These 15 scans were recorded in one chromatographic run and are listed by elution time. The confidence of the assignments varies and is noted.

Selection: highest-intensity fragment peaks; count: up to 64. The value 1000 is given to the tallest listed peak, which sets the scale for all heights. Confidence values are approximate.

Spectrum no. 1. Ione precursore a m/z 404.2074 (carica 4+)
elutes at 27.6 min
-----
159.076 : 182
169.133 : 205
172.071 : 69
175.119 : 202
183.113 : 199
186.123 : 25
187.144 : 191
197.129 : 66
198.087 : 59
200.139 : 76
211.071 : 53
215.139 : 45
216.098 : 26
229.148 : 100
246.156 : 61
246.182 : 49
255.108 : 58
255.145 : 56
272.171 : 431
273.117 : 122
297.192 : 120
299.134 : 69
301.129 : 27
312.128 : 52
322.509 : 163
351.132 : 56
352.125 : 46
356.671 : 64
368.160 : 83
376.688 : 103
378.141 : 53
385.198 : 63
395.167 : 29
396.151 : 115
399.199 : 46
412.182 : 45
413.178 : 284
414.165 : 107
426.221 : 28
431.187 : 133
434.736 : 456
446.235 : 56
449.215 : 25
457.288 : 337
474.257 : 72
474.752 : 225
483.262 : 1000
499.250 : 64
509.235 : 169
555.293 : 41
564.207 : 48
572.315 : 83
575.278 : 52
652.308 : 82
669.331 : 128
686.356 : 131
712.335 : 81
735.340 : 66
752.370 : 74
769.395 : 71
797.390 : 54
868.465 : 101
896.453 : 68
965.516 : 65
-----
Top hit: (cam)-TGTGNLPVMNDGKPR, 30% or TGTGNLPVM(cam)NDGKPR, 20% or none of these, 50%
The doubt is over which residue is modified.
Precursor neutral mass: 1612.800 Da
Identified fragments, taking the likeliest candidate:
159.076  b1
175.119  y1
198.087  b2-H2O
216.098  b2
229.148  y4^2+
255.108  int TGN-H2O
255.145  y2-NH3
272.171  y2
273.117  int TGN
299.134  b3-H2O
457.288  y4
555.293  y5-NH3
572.315  y5
669.331  y6-NH3
686.356  y6

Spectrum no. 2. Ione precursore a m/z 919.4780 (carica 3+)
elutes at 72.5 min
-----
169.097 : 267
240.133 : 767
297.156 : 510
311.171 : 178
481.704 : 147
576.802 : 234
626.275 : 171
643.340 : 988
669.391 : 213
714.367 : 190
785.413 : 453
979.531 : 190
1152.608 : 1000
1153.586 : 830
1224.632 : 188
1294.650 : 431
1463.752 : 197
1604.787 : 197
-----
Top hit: LKVEGAAPAAEEQPAAAPAQAAAPAAEQK, 60% or none of these, 40%
Precursor neutral mass: 2755.412 Da
Identified fragments:
169.097  int AP
240.133  int AAP
297.156  int QPA
311.171  int AAPA
576.802  y12^2+
626.275  int PAAEEQ
643.340  y6
669.391  b7
714.367  y7
785.413  y8
1152.608  y12
1294.650  b13

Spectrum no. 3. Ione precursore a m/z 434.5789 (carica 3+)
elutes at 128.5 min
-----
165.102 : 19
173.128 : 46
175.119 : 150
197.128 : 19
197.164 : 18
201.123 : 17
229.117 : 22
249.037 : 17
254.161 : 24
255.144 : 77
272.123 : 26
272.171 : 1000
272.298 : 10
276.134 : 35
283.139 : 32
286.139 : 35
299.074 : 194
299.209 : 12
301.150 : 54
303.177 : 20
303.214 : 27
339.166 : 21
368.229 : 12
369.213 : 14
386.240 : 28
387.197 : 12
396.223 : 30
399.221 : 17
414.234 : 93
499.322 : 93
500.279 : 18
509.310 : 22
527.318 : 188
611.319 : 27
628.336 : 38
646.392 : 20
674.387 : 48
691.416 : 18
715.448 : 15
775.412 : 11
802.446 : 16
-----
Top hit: KGDLLFQIDPR, 99%
Modified residues: none
Monoisotopic mass: 1300.7139 Da
Mass error: +0.7 ppm
Backbone bonds with an ion: 8 of 10
Precursor neutral mass: 1300.715 Da
Order not shown by the fragments: K1-D3
Identified fragments:
175.119  y1
201.123  int DL-CO
229.117  int DL
254.161  y2-H2O
255.144  y2-NH3
272.171  y2
276.134  int FQ
283.139  b3-H2O
286.139  int GDL
301.150  b3
386.240  a4
387.197  y3
396.223  b4-H2O
399.221  int GDLL
414.234  b4
499.322  a5
500.279  y4
509.310  b5-H2O
527.318  b5
611.319  y5-NH3
628.336  y5
646.392  a6
674.387  b6
775.412  y6
802.446  b7

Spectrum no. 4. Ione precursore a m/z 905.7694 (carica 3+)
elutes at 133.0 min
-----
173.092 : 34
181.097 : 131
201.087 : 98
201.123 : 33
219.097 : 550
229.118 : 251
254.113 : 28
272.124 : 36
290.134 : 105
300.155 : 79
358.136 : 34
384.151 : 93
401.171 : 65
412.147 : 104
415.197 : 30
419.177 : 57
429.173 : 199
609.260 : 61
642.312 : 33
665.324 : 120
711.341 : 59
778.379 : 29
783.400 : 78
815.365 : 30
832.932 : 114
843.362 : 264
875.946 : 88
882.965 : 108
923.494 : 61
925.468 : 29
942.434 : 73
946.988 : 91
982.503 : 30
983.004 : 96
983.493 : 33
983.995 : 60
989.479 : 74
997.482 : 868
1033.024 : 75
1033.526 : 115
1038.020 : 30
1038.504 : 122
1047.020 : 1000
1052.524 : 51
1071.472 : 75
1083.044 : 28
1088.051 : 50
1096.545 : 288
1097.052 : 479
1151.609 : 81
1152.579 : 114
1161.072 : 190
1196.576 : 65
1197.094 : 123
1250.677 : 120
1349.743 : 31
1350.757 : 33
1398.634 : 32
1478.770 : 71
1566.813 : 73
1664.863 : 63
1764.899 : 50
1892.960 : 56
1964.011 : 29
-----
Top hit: unidentified
Precursor neutral mass: 2714.286 Da

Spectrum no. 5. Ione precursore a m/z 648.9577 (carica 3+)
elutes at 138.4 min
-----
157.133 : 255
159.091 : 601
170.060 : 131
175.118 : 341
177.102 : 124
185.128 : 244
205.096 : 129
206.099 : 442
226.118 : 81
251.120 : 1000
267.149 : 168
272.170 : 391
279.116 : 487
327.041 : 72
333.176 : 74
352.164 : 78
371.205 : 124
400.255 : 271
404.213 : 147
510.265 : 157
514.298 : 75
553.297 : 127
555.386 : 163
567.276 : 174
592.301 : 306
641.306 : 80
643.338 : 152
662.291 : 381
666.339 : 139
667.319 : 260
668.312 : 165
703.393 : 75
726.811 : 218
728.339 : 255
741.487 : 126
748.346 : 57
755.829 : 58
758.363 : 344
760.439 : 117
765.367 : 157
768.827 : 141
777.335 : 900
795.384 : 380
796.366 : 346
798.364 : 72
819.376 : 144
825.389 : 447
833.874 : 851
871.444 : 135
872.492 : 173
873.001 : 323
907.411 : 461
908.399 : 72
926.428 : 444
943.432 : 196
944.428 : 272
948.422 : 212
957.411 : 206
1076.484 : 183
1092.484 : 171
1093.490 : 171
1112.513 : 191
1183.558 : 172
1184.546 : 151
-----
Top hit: MFITEGAANYPSMTAYR + a sodium ion in place of a proton (+21.982 Da) (site open), 90%
Precursor neutral mass: 1943.851 Da
Identified fragments:
175.118  y1
251.120  a2
279.116  b2
510.265  y4
641.306  y5
726.811  y13^2+
728.339  y6
768.827  y14-NH3^2+
777.335  y14^2+
825.389  y7
833.874  y15^2+
907.411  y16^2+
957.411  b9

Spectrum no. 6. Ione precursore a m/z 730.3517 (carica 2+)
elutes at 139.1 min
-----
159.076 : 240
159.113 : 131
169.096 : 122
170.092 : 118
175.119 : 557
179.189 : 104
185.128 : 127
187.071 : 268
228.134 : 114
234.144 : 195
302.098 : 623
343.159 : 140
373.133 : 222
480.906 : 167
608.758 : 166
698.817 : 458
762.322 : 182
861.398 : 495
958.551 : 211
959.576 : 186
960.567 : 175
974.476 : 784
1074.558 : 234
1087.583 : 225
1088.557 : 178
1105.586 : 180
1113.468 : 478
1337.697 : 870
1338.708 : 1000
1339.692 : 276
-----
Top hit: GEDALIVYDDLSK with a sodium ion in place of a proton (+21.982 Da); the site is not settled, 90%
Precursor neutral mass: 1458.689 Da
Identified fragments:
159.076  a2
185.128  int AL
187.071  b2
234.144  y2
302.098  b3
373.133  b4
762.322  y6
861.398  y7
974.476  y8
1113.468  b10

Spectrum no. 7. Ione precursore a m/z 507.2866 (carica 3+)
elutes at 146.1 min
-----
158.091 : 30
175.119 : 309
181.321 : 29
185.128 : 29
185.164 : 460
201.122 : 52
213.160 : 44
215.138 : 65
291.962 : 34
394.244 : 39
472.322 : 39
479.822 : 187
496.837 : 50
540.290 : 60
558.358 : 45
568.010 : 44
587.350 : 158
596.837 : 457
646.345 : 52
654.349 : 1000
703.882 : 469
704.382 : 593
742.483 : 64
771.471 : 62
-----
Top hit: no peptide assigned
Precursor neutral mass: 1518.838 Da

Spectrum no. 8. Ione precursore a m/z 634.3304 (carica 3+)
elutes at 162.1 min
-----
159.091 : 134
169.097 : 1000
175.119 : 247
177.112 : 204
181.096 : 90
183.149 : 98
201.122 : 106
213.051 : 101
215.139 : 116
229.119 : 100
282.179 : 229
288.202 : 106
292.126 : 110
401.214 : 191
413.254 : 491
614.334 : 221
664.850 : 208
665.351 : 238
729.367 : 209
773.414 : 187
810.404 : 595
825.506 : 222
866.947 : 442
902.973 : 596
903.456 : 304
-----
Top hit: PALYQAWMDVQAVRPR, 85% or none of these, 15%
Modified residues: none
Monoisotopic mass: 1899.9778 Da
Mass error: -4.4 ppm
Backbone bonds with an ion: 5 of 15
Precursor neutral mass: 1899.969 Da
Order not shown by the fragments: P1-A2, Y4-Q5, A6-D9, V10-P15
Identified fragments:
159.091  imm. W
169.097  b2
175.119  y1
282.179  b3
292.126  int YQ
413.254  y7^2+
664.850  y11^2+
665.351  y11^2+ isotope
810.404  y13^2+
825.506  y7
866.947  y14^2+

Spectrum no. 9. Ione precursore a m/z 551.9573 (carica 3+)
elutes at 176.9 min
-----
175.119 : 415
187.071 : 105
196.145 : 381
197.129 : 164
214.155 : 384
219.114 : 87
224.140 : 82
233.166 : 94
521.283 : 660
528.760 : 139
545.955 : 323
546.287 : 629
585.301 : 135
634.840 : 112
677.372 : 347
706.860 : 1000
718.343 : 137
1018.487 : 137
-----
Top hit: QLGSVIDELGVGAFAR with a sodium ion in place of a proton (+21.982 Da); the site is not settled, 40% or none of these, 60%
Precursor neutral mass: 1652.850 Da
Identified fragments:
175.119  y1
214.155  a2
219.114  int AF
224.140  b2-H2O
521.283  y5
528.760  y10^2+
545.955  precursor-H2O^3+
546.287  precursor-NH3^3+
585.301  y11^2+
634.840  y12^2+
677.372  y7
706.860  y14^2+
718.343  b7-NH3

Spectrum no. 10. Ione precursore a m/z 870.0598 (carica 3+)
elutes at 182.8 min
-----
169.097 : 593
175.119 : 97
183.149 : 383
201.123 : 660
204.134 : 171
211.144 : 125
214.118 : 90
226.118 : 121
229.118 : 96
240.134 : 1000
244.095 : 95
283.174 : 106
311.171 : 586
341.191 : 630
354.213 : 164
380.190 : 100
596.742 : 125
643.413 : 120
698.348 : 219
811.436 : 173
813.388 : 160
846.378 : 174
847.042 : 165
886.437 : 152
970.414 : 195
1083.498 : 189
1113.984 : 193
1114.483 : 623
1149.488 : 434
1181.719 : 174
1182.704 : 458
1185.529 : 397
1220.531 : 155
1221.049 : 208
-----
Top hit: APAAAGGDEISDDEFESLLDELHGK with a sodium ion in place of a proton (+21.982 Da) (unlocalised), 40% or none of these, 60%
Precursor neutral mass: 2607.158 Da
Identified fragments:
169.097  b2
201.123  int IS
204.134  y2
214.118  int AAA
229.118  int LD
240.134  b3
283.174  a4
311.171  b4
341.191  y3
380.190  int ELH
698.348  y6
811.436  y7
846.378  y24^3+
1113.984  y20^2+
1149.488  y21^2+
1220.531  y23^2+

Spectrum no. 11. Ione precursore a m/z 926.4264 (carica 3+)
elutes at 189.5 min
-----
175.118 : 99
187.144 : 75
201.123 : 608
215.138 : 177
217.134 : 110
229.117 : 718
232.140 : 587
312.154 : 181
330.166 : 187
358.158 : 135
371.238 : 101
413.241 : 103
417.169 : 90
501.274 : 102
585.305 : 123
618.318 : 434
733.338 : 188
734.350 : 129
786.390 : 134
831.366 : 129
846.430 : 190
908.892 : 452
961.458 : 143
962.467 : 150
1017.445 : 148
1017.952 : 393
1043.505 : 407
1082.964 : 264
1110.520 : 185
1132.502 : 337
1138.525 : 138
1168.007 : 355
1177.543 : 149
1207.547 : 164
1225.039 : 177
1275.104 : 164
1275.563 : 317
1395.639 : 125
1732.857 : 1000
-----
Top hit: VETLATEADSVPFAFTDDLDIASDGR plus a sodium ion in place of a proton (+21.982 Da), site not determined, 90%
Precursor neutral mass: 2776.257 Da
Identified fragments:
175.118  y1
187.144  int TL-CO
201.123  a2
215.138  int TL
229.117  b2
232.140  y2
312.154  b3-H2O
330.166  b3
413.241  int LDIA
417.169  y4-NH3
618.318  y6
733.338  y7
846.430  y8
961.458  y9
962.467  y9 isotope
1017.445  y19^2+
1110.520  a11
1132.502  y21^2+
1138.525  b11
1168.007  y22^2+
1177.543  y11
1395.639  y13

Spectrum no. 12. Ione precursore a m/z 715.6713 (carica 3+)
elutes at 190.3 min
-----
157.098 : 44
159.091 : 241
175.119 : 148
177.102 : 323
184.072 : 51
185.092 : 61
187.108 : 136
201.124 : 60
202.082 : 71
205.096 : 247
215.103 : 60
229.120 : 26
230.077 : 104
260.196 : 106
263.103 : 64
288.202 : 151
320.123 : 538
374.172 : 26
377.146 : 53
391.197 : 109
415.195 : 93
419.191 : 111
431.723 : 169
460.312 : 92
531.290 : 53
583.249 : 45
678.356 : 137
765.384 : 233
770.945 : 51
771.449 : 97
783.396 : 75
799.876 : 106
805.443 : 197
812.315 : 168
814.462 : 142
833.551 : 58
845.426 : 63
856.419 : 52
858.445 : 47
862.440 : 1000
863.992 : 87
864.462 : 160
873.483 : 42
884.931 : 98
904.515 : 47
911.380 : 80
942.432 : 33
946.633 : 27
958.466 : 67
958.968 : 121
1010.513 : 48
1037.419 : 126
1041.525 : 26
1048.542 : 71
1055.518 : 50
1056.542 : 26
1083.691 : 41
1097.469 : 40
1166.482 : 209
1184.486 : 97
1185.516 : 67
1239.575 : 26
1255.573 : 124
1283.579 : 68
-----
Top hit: NDFGIGADVWSVPSFNELR plus a sodium ion in place of a proton (+21.982 Da), site not determined, 90%
Precursor neutral mass: 2143.992 Da
Identified fragments:
157.098  int PS-CO
159.091  imm. W
175.119  y1
177.102  int FG-CO
185.092  int PS
187.108  int SV
202.082  a2
205.096  int FG
230.077  b2
263.103  int DF
288.202  y2
320.123  int DFG
377.146  b3
431.723  y7^2+
531.290  y4
678.356  y5
765.384  y6
799.876  y14^2+
812.315  b8
845.426  y7-NH3
856.419  y15^2+
862.440  y7
884.931  y16^2+
911.380  b9
958.466  y17^2+
958.968  y17^2+ isotope
1048.542  y9
1097.469  b10
1166.482  b11-H2O
1184.486  b11
1255.573  a12
1283.579  b12

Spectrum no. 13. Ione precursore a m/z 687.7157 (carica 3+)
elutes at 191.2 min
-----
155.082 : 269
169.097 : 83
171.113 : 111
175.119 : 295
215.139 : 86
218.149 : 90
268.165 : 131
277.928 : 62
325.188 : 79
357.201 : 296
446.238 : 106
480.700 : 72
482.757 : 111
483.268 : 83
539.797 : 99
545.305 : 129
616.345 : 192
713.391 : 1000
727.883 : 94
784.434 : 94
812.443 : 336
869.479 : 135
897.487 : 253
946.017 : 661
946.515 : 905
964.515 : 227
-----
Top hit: AVPGLGIVYLELTPAVAAER with a sodium ion in place of a proton (+21.982 Da) (unlocalised), 40% or none of these, 60%
Precursor neutral mass: 2060.125 Da
Identified fragments:
155.082  int PG
169.097  int PA
171.113  b2
175.119  y1
215.139  int LT
268.165  b3
325.188  b4
357.201  y7^2+
446.238  y4
545.305  y5
616.345  y6
713.391  y7
812.443  y15^2+
897.487  y17^2+
946.017  y18^2+
946.515  y18^2+ isotope

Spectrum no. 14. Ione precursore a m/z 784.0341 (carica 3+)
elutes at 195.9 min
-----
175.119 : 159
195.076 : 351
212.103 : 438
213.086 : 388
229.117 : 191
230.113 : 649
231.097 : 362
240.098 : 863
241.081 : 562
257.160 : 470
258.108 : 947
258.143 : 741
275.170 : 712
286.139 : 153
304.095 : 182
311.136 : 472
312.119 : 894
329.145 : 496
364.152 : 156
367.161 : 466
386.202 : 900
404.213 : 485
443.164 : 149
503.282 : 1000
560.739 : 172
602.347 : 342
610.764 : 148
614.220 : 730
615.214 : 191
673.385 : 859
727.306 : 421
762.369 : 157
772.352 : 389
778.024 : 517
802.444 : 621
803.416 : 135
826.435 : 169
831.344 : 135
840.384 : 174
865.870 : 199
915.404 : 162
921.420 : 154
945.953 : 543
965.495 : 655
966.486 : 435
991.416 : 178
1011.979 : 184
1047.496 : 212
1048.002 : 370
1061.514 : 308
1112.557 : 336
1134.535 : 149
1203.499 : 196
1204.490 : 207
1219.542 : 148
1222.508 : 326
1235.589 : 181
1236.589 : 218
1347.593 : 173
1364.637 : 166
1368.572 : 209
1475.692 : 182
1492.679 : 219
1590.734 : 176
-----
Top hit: QEAMGDLIQETFYEAVVEQK with a sodium ion in place of a proton (+21.982 Da) (unlocalised), 90%
Precursor neutral mass: 2349.080 Da
Identified fragments:
229.117  int DL
230.113  a2
240.098  b2-H2O
241.081  b2-NH3
257.160  y2-H2O
258.108  b2
258.143  y2-NH3
275.170  y2
286.139  int GDL
304.095  int MGD
311.136  b3-H2O
312.119  b3-NH3
329.145  b3
364.152  int YEA
386.202  y3-H2O
404.213  y3
443.164  b4-NH3
503.282  y4
602.347  y5
614.220  b6-H2O
615.214  b6-NH3
673.385  y6
727.306  b7-H2O
778.024  precursor-H2O^3+
840.384  b8-H2O
945.953  y16^2+
965.495  y8
1112.557  y9
1347.593  y11-NH3
1364.637  y11
1368.572  b12-NH3
1492.679  y12

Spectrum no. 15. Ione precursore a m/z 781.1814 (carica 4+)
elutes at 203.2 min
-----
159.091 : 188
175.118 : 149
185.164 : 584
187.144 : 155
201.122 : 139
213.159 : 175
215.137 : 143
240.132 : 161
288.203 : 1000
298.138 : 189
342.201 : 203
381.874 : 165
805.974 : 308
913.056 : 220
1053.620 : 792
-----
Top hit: VLEPSASNGEEALTLIDSLKPDIVLLDIR at M+1, 55% or none of these, 45%
Precursor neutral mass: 3120.696 Da (M+1 peak)
Identified fragments:
175.118  y1
185.164  a2
187.144  int LT-CO
201.122  int SL
213.159  b2
215.137  int LT
288.203  y2
342.201  b3
1053.620  y9

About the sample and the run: Species: Pseudomonas aeruginosa PAO1. Recorded for this sample: material: cells; medium: M9 minimal medium; time: 16 h (mid-log phase). The digest was prepared with trypsin. The data come from Q Exactive.